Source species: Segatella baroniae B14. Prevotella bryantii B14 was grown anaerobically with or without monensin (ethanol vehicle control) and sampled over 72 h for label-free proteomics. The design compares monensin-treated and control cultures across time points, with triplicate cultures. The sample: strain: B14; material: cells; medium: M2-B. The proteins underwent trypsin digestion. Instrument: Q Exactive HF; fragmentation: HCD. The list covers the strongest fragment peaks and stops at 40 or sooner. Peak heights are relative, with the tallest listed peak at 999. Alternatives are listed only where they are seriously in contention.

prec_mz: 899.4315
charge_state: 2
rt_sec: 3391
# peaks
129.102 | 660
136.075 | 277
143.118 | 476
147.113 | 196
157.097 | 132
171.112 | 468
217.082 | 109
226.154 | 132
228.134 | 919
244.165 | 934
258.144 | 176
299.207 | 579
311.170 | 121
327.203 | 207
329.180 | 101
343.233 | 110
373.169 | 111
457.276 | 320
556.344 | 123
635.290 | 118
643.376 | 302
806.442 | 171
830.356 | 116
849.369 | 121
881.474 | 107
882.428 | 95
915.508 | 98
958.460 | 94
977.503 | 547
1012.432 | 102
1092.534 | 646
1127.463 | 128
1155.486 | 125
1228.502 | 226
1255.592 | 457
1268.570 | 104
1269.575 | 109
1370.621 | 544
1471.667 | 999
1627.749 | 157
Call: not identified
Precursor neutral mass: 1796.848 Da